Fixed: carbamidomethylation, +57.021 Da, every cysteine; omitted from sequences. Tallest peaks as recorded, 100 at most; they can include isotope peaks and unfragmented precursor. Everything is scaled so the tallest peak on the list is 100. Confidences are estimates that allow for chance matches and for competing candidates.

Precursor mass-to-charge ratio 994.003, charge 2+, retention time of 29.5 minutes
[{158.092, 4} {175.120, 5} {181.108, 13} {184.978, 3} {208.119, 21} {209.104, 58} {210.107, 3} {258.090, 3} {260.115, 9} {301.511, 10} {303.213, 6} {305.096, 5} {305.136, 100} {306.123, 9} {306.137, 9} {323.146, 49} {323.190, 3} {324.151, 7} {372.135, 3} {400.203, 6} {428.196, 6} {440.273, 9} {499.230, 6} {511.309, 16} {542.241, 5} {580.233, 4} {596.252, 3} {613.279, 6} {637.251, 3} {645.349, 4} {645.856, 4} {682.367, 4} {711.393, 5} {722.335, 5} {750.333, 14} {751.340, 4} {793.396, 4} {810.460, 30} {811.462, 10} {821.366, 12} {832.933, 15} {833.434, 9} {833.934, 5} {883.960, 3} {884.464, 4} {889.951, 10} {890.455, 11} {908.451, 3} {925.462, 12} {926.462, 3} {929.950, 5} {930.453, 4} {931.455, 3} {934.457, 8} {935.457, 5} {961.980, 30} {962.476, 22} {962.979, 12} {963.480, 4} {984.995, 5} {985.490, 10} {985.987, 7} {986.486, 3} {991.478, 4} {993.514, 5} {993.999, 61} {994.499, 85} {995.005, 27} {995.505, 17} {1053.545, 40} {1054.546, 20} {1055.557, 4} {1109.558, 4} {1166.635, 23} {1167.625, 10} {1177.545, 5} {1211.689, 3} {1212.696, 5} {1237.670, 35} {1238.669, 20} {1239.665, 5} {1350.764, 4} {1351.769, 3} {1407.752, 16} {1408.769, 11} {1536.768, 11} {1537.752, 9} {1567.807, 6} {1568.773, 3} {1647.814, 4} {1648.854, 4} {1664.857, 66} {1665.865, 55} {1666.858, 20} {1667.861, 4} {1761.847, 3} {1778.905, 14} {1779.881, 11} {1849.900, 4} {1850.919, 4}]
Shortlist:
#1 HANPCGIAIGADVAEAHRK (confident)
Modifications: only the fixed ones
Chemical formula: C83H135N29O26S
Calculated mass: 1985.9854 Da
Explained intensity: 79%
Backbone bonds with an ion: 15 of 18
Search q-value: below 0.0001
Source protein: Bifunctional purine biosynthesis protein PurH (purH, A0ABY6IB58)
Species: Streptomyces peucetius
Observed mass: 1985.991 Da
Annotation:
303.213  y2
440.273  y3
511.309  y4
711.393  y6
810.460  y7
1053.545  y10
1166.635  y11
1237.670  y12
1350.764  y13
1407.752  y14
1567.807  y15
1664.857  y16
832.933  y16++
1778.905  y17
889.951  y17++
925.462  y18++
209.104  b2
323.146  b3
580.233  b5
637.251  b6
750.333  b7
821.366  b8
934.457  b9
991.478  b10
1177.545  b12
908.451  y8-NH3
1647.814  y16-NH3
1761.847  y17-NH3
305.136  b3-H2O
306.123  b3-NH3
181.108  a2
963.480  a10
984.995  parent-H2O++
985.490  parent-NH3++
993.999  parent++
258.090  PC internal
372.135  NPC internal
428.196  PCGI internal
499.230  PCGIA internal
210.107  b2 M+1
306.137  b3-H2O M+1
324.151  b3 M+1
751.340  b7 M+1
811.462  y7 M+1
833.434  y16++ M+1
833.934  y16++ M+2
890.455  y17++ M+1
935.457  b9 M+1
985.987  parent-NH3++ M+1
986.486  parent-NH3++ M+2
994.499  parent++ M+1
995.005  parent++ M+2
995.505  parent++ M+3
1054.546  y10 M+1
1055.557  y10 M+2
1238.669  y12 M+1
1239.665  y12 M+2
1351.769  y13 M+1
1665.865  y16 M+1
1666.858  y16 M+2
1667.861  y16 M+3

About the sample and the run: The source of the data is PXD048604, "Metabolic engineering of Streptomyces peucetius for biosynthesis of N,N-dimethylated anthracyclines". The specimen is from Streptomyces peucetius subsp. caesius. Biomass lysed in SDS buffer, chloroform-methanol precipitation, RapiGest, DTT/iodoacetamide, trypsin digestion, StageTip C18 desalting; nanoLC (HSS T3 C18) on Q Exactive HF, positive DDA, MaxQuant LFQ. enzyme=trypsin. The spectra come from Q Exactive HF, and fragmentation was by HCD.